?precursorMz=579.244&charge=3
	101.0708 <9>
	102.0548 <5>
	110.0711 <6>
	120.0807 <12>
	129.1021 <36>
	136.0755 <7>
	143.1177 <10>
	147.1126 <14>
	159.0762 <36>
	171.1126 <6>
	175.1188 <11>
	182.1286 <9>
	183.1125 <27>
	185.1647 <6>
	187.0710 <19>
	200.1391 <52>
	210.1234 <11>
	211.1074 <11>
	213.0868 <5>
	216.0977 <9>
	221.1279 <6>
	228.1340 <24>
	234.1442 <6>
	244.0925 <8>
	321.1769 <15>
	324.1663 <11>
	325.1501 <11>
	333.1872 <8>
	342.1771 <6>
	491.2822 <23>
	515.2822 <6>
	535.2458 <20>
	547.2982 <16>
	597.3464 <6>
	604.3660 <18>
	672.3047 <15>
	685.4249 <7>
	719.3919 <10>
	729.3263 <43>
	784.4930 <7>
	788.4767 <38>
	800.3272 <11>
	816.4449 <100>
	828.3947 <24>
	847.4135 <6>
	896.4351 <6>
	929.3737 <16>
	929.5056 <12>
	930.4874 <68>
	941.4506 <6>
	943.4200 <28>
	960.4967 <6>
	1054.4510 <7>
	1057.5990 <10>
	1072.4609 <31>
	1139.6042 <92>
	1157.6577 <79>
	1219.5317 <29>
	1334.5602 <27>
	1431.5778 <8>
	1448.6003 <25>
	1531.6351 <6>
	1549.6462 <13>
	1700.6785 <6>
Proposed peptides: {"DATNDFEDVGHSDSAR": "99%"}
Mods: none
Intensity explained: 31%
Bond coverage: 12 of 15
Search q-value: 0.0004
Order taken from the database: D1-A2, S12-D13, S14-A15
Annotated peaks: 729.33 y7 | 159.08 a2 | 1072.46 y10 | 1219.53 y11 | 943.42 y9 | 1334.56 y12 | 1448.60 y13 | 828.39 y8 | 535.25 y5 | 187.07 b2 | 672.30 y6 | 1549.65 y14 | 120.08 imm(F) | 175.12 y1 | 216.10 y4-NH3^2 | 1431.58 y13-NH3 | 333.19 y3 | 1054.45 y10-H2O | 110.07 imm(H) | 1531.64 y14-H2O | 102.05 imm(E)

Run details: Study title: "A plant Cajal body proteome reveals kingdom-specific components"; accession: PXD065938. The sample was sourced from Nicotiana benthamiana. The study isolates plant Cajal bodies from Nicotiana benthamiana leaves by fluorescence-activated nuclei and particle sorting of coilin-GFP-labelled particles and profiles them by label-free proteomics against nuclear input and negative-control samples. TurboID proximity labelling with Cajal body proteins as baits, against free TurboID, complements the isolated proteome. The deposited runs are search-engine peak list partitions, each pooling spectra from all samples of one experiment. The sample: material: leaf nuclear fractions and isolated Cajal bodies; extract: fluorescence-activated sorted nuclei and particles, crosslink reversed; method: label-free, Orbitrap Exploris 480, top20 HCD; pooled peak list. The proteins were cleaved with trypsin. The software merged each recognised isotope cluster into one peak at charge 1.